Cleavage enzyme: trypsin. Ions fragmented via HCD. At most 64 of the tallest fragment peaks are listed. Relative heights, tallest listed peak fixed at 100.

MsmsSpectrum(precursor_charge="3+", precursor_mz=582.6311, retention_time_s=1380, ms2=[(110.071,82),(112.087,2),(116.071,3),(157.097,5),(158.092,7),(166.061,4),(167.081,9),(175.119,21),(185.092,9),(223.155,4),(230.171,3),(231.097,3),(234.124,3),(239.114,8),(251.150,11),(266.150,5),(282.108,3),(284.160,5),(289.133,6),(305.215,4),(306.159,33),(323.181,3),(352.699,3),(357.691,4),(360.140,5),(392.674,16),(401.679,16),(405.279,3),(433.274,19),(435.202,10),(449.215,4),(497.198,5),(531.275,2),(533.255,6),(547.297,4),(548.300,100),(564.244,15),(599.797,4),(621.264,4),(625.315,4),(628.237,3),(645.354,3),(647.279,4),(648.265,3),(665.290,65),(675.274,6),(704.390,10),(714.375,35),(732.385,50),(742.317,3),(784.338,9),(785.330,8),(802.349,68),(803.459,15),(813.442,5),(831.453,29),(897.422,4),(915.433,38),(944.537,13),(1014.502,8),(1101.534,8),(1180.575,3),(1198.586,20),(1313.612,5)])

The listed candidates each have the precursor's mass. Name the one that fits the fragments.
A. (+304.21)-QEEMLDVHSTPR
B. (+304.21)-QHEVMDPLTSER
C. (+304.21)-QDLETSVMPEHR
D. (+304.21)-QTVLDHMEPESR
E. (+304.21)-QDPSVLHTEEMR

E fits best. b and y ions matched: 3 for A, 3 for B, 6 for C, 3 for D and 19 for E.

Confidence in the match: 99%
Assigned peaks: y1 175.119, y2 306.159, y3 435.202, y4 564.244, y5 665.290, y6 802.349, y6 2+ 401.679, y7 915.433, y8 1014.502, y9 1101.534, y10 1198.586, y10 2+ 599.797, y11 1313.612, b1 433.274, b2 548.300, b3 645.354, b4 732.385, b5 831.453, b6 944.537, y1-NH3 158.092, y2-NH3 289.133, y5-H2O 647.279, y5-NH3 648.265, y6-H2O 784.338, y6-NH3 785.330, y6-H2O 2+ 392.674, y7-H2O 897.422, y7-H2O 2+ 449.215, y10-H2O 1180.575, b2-NH3 531.275, b4-H2O 714.375, b5-H2O 813.442, a1 405.279, a4 704.390, a5 803.459, internal-PS-CO 157.097, internal-PS-H2O 167.081, internal-PS 185.092, internal-LH-CO 223.155, internal-TE 231.097, internal-HT 239.114, internal-LH 251.150, internal-PSV-H2O 266.150, internal-PSV 284.160, internal-TEE 360.140, internal-HTEE 497.198, Imm-H 110.071, Imm-R-NH3 112.087, whole tag 305.215